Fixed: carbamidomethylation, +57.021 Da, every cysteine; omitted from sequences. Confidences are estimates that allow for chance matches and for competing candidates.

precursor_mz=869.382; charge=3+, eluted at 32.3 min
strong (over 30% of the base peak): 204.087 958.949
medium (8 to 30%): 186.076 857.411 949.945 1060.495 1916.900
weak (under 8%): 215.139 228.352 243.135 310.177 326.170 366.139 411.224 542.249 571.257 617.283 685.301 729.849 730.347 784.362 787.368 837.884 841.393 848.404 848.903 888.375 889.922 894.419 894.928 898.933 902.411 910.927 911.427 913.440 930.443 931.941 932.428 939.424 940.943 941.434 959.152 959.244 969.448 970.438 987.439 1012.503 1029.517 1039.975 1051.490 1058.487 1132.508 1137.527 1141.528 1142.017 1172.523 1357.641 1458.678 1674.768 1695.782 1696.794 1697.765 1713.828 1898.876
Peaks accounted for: 310.177 [y2] | 411.224 [y3] | 571.257 [y4] | 685.301 [y5] | 784.362 [y6] | 969.448 [y8] | 243.135 [b2] | 617.283 [b6] | 930.443 [b9] | 1029.517 [b10] | 1137.527 [y10-NH3] | 326.170 [b3-H2O] | 542.249 [b5-H2O] | 841.393 [b8-H2O] | 913.440 [b9-NH3] | 1012.503 [b10-NH3] | 215.139 [a2] | 186.076 [HexNAc-H2O oxonium] | 204.087 [HexNAc oxonium] | 366.139 [HexHexNAc oxonium] | 857.411 [Y0(2+)] | 958.949 [Y1(2+)] | 1060.495 [Y2(2+)] | 1141.528 [Y3(2+)] | 1713.828 [Y0] | 1916.900 [Y1]
Interpretation: ELTDTGKNAVN[Glycan:HexNAc2Hex3]CTYK (confidence 90%)
Chemical formula: C105H172N22O52S; Bonds covered: 8 of 14; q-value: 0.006; Residues whose order the peaks leave open: E1-L2, T3-G6, N8-A9, Y14-K15

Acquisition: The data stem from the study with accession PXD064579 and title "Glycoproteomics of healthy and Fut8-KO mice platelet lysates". Source species: Mus musculus. The study checks by N-glycoproteomics whether knocking out Fut8, the enzyme that adds core fucose, removes core fucosylation from mouse platelet proteins. Platelet lysates from healthy wild-type mice (n = 3) and Fut8 knockout mice (n = 3) were compared. Experimental condition: material: platelet lysate; extract: HILIC glycopeptide enrichment of tryptic peptides. Protein digestion was performed with trypsin. MS instrument: Orbitrap Exploris 480 | fragmentation: HCD.